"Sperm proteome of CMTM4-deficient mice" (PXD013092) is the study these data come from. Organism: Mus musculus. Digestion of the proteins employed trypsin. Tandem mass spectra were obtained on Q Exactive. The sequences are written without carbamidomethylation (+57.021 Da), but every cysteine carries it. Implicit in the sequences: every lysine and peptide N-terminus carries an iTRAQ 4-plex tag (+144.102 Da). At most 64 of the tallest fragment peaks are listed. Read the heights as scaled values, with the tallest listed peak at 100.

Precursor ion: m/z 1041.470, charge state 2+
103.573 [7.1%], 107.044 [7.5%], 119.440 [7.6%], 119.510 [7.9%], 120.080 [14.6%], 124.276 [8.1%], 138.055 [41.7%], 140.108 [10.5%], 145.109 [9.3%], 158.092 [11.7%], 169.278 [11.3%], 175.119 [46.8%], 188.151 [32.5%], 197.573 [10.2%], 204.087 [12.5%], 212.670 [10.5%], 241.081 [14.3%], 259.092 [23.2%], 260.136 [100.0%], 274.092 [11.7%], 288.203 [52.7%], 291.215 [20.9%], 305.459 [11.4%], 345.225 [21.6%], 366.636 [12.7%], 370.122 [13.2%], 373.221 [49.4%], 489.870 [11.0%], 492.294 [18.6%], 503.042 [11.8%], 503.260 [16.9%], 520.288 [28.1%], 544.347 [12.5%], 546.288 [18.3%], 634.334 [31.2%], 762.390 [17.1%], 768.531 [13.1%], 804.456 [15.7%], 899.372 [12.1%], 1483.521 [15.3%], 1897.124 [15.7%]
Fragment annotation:
175.119  y1
288.203  y2
546.288  y4
260.136  b1
373.221  b2
520.288  b3
634.334  b4
762.390  b5
158.092  y1-NH3
345.225  a2
492.294  a3
241.081  internal EE-H2O
259.092  internal EE
503.260  internal LFNQ
120.080  Imm-F
145.109  cleaved tag
Assignment: DLFNQEEEEEEEEIR, probability 99%
Molecular formula: C84[13C]3H132N21[15N]O37; Calculated monoisotopic mass: 2080.9195 Da; Matched intensity: 58%; Bond coverage: 8 of 14; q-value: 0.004; From protein: Adenylate kinase 7 (Ak7, Q9D2H2); Residues: 383-397; Taxon: Mus musculus; Precursor neutral mass: 2080.925 Da; Order not fixed by the main ion series: none